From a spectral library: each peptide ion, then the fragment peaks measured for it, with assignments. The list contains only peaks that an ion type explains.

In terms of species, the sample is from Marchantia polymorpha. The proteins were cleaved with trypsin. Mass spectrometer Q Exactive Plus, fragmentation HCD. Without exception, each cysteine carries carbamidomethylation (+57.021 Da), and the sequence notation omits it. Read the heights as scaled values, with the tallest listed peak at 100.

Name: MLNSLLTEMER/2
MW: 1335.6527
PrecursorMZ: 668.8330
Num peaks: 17
102.055 12 immonium E
104.053 25 immonium M
175.119 30 y1
201.122 12 int(SL)
217.136 100 a2
245.131 26 b2
315.165 12 int(LNS)
359.172 11 b3
428.194 16 b4-H2O
435.203 10 y3
446.204 12 b4
665.290 54 y5
778.375 81 y6
891.457 31 y7
978.490 32 y8
1075.505 12 y9-NH3
1092.531 78 y9
Assignment confidence: secure, 99%

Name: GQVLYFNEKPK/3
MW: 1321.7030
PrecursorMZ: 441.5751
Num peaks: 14
101.071 8 immonium Q
102.055 7 immonium E
120.081 100 immonium F
129.102 23 y1-H2O
136.075 66 immonium Y
169.060 34 b2-NH3
186.087 60 b2
244.165 17 y2
372.189 14 int(NEK)
463.242 16 y7++
519.785 10 y8++
615.344 19 y5
762.413 33 y6
925.473 25 y7
Assignment confidence: secure, 99%

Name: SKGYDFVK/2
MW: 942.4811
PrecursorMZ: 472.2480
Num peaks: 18
120.081 5 immonium F
129.102 100 y1-H2O
130.086 12 y1-NH3
136.075 4 immonium Y
147.113 20 y1
198.123 7 b2-H2O
199.107 4 b2-NH3
216.134 11 b2
246.181 7 y2
336.119 10 int(GYD)
393.249 7 y3
420.219 4 y7-NH3++
428.733 9 y7++
483.185 6 int(GYDF)
508.278 3 y4
671.341 4 y5
698.312 4 b6
728.360 50 y6
Assignment confidence: secure, 99%

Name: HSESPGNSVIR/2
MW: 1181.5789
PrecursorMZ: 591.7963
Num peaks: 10
110.071 100 immonium H
175.118 29 y1
225.098 35 b2
354.141 6 b3
441.174 7 b4
582.789 46 p-H2O++
742.417 23 y7
829.454 18 y8
958.493 25 y9
1045.519 41 y10
Assignment confidence: secure, 99%